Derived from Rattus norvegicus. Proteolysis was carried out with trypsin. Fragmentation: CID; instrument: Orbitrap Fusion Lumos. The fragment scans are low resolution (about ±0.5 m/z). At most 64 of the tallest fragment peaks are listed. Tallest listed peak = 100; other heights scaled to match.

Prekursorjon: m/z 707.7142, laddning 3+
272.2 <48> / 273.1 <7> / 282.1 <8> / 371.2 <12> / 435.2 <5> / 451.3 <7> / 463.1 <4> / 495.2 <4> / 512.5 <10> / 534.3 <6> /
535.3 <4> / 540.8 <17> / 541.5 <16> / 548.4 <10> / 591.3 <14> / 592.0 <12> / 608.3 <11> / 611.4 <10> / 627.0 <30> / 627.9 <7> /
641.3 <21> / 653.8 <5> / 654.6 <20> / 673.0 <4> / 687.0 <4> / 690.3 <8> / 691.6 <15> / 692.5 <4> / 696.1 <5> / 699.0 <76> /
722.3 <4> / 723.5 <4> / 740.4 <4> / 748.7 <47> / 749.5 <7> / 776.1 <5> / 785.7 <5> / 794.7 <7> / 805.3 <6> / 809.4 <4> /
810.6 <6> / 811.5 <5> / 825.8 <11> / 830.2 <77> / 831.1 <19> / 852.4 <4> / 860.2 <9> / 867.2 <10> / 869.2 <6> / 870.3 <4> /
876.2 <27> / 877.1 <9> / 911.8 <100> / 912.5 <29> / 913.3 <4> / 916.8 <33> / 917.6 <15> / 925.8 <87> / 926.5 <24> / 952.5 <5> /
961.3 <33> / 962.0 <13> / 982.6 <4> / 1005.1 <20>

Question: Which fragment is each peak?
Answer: [(272.2, "y2"), (371.2, "y3"), (534.3, "y4"), (591.3, "y8(2+)"), (627.0, "y9(2+)"), (691.6, "y10(2+)"), (748.7, "y11(2+)"), (830.2, "y12(2+)"), (911.8, "y13(2+)"), (961.3, "y14(2+)"), (641.3, "y14(3+)"), (463.1, "b4"), (740.4, "b6"), (876.2, "b13(2+)"), (925.8, "b14(2+)"), (282.1, "b3-H2O"), (722.3, "b6-H2O"), (852.4, "b7-NH3"), (867.2, "b13-H2O(2+)"), (512.5, "y6(2+) or b9-H2O(2+)"), (540.8, "b10-H2O(2+) or y7(2+)"), (608.3, "b5-H2O or y13(3+)")]

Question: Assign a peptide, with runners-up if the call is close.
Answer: ISVYYNEATGGK[+304.2071]YVPR
P(correct): 99%
Could also be: none in contention

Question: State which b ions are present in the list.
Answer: b4, b6, b13 and b14.

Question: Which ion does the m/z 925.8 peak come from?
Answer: You are looking at b14(2+) at m/z 925.8, which corresponds to the first 14 residues (ISVYYNEATGGKYV), charge 2+.

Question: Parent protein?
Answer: Tubulin beta-5 chain (Tubb5, P69897), residues 47 to 62.

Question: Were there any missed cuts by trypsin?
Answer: 1, on the C-terminal side of K12.